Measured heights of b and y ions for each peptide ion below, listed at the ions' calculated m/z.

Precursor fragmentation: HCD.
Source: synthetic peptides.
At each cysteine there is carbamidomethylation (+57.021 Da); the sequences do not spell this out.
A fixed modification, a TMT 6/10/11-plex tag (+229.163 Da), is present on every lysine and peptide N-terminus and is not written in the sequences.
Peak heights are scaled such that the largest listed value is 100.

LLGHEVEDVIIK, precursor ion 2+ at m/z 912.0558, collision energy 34
343.254	71	b1
376.276	100	y1
439.768	3	b6++
456.338	61	b2
489.360	63	y2
504.290	3	b7++
513.360	44	b3
561.803	35	b8++
602.444	39	y3
611.337	17	b9++
650.419	34	b4
655.880	7	y9++
667.880	6	b10++
684.390	4	y10++
701.512	58	y4
724.422	2	b11++
740.932	11	y11++
779.461	49	b5
816.539	23	y5
878.530	22	b6
945.582	27	y6
1007.572	15	b7
1044.650	28	y7
1122.599	52	b8
1173.693	22	y8
1221.668	25	b9
1310.752	12	y9
1334.752	24	b10
1367.773	22	y10
1447.836	13	b11
1480.857	13	y11

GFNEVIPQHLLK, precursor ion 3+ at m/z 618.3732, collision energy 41
287.192	4	b1
370.255	9	y4++
376.276	36	y1
434.260	9	b2
482.811	2	y6++
489.360	56	y2
548.303	23	b3
602.444	36	y3
677.346	100	b4
739.503	16	y4
776.414	54	b5
867.561	2	y5
889.498	21	b6
964.614	9	y6
1114.609	3	b8

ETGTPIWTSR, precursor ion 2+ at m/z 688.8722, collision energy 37
175.119	52	y1
262.151	15	y2
359.213	55	b1
363.199	15	y3
460.260	18	b2
517.282	21	b3
549.278	15	y4
618.330	100	b4
662.362	3	y5
715.382	9	b5
759.415	42	y6
828.466	97	b6
860.462	6	y7
917.484	24	y8
1014.546	15	b7
1018.532	61	y9
1115.593	6	b8

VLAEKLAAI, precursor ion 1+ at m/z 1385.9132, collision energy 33
329.239	14	b1
442.323	19	b2
513.360	16	b3
642.402	30	b4
744.518	30	y5
873.561	18	y6
944.598	18	y7
999.660	100	b5
1057.682	25	y8
1112.744	88	b6
1183.781	91	b7
1254.819	66	b8

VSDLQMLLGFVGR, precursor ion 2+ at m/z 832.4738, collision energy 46
175.119	46	y1
232.140	15	y2
329.239	28	b1
331.209	9	y3
416.271	11	b2
478.277	5	y4
531.298	100	b3
535.299	14	y5
644.382	34	b4
648.383	10	y6
761.467	5	y7
772.440	84	b5
892.507	6	y8
903.481	41	b6
1016.565	12	b7
1020.566	4	y9
1133.650	21	y10
1186.670	2	b9
1248.677	2	y11
1335.709	5	y12

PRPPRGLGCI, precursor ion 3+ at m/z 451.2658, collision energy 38
132.102	50	y1
242.166	85	b2++
292.133	18	y2
417.269	9	b5++
435.237	6	y8++
445.780	9	b6++
483.324	6	b2
502.322	6	b7++
530.833	100	b8++
772.413	9	y7
869.466	44	y8

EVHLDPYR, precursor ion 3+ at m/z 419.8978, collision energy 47
175.119	38	y1
298.174	3	b3++
338.182	7	y2
359.213	100	b1
412.229	1	b5++
435.235	42	y3
458.281	37	b2
595.340	4	b3